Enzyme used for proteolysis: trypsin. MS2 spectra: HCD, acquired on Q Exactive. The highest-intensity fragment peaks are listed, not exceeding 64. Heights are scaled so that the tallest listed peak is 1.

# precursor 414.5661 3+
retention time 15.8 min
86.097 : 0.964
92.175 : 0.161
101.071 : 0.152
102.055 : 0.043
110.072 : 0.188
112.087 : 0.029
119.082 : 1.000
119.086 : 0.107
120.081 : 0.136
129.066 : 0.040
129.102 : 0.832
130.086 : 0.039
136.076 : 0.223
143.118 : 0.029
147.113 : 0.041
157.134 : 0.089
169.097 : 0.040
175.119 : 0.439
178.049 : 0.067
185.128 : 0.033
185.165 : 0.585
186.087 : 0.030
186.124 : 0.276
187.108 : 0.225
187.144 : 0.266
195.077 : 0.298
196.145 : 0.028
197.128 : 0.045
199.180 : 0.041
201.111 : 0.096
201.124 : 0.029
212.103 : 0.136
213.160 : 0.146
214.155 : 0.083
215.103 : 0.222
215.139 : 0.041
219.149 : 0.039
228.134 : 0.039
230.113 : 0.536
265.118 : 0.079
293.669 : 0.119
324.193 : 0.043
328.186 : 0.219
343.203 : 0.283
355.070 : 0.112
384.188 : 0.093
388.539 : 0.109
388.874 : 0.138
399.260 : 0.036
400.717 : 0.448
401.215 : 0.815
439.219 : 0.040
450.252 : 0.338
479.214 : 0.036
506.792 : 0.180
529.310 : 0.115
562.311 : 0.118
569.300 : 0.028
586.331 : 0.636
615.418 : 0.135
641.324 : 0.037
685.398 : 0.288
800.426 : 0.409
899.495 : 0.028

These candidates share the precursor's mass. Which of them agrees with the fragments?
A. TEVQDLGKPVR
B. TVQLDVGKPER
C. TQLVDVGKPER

C

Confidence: near certain
Marked peaks: 86.097 = imm(L/I), 401.215 = y3, 586.331 = y5, 185.165 = int(LV-CO), 230.113 = b2, 400.717 = y7^2, 175.119 = y1, 800.426 = y7, 450.252 = y8^2, 685.398 = y6, 186.124 = int(GK), 187.108 = int(VD-CO), 215.103 = int(VD), 328.186 = int(LVD), 506.792 = y9^2, 101.071 = imm(Q), 213.160 = int(LV), 212.103 = b2-H2O, 293.669 = y5^2, 562.311 = y10-NH3^2, 529.310 = y4, 201.111 = y3^2, 384.188 = y3-NH3, 102.055 = imm(E), 112.087 = imm(R-NH3), 899.495 = y8, 569.300 = y5-NH3